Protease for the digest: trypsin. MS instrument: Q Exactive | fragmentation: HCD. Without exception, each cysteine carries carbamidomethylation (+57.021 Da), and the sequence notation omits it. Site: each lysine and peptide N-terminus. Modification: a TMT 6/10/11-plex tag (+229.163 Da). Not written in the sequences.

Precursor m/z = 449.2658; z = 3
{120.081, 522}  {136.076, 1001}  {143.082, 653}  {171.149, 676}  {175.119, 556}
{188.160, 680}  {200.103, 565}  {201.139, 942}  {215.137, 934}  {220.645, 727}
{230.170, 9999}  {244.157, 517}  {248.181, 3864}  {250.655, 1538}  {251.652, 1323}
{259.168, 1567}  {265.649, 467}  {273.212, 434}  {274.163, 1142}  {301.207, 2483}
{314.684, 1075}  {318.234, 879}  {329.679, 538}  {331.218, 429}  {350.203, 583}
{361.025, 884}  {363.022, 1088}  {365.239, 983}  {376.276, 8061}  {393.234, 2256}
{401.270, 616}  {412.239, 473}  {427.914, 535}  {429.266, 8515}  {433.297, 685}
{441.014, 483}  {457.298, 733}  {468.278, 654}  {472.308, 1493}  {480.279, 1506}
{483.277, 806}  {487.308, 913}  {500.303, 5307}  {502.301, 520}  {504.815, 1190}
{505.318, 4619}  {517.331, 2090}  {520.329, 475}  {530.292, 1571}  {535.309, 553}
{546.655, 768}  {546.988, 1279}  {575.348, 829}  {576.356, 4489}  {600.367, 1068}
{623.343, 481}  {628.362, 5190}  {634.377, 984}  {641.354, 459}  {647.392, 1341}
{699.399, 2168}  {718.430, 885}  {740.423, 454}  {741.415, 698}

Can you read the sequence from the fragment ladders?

The 3+ precursor at m/z 449.2658 corresponds to a neutral mass of 1344.776 Da.

y ions in order from the C-terminus, measured from water plus a proton (19.018):
y1 376.276: +357.258 = K(+229.16)
y2 505.318: +129.042 = E
y3 576.356: +71.038 = A
y4 647.392: +71.036 = A
y5 718.430: +71.038 = A
Last y ion to whole peptide (MH+): 627.35 = a stretch of undetermined residues

The b-ion series, read from the N-terminus, with a start of 1.007 (one proton):
b1 301.207: +300.200 = A with the terminal +229.16
b2 429.266: +128.059 = Q
b3 500.303: +71.037 = A
b4 628.362: +128.059 = Q
b5 699.399: +71.037 = A

The match is the peptide AQAQAAAEK. Its calculated mass is 1344.777 Da.

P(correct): 0.99
Peaks accounted for:
  143.082 int(AA)
  200.103 int(QA)
  230.170 tag ion
  244.157 y2-18^2+
  273.212 a1
  301.207 b1
  376.276 y1
  401.270 a2
  412.239 b2-17
  429.266 b2
  472.308 a3
  483.277 b3-17
  487.308 y2-18
  500.303 b3
  505.318 y2
  576.356 y3
  600.367 a4
  628.362 b4
  647.392 y4
  699.399 b5
  718.430 y5